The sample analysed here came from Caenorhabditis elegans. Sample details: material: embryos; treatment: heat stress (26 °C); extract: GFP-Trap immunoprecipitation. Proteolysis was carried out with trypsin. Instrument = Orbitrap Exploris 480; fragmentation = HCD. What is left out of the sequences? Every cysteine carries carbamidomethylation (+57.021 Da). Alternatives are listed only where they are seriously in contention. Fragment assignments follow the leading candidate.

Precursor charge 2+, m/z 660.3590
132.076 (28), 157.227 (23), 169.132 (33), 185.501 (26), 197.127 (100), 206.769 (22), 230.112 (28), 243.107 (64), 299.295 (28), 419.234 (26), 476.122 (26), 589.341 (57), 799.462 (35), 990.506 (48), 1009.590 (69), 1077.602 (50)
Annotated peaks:
y3 +PFR 419.23
y5 +GL 589.34
y9 1077.60
b2 +NQ 243.11
Sequence: NQFLLDGLPFR
Estimated probability: 0.90
Calculated mass: 1318.7034 Da; Mass error: +0.1 ppm; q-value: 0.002; Source protein: Beta-galactosidase (bgal-1, Q27526); Location: 49-59; Measured neutral mass: 1318.703 Da; Stretches of unproven order: N1-Q2, F3-D6, G7-L8, P9-R11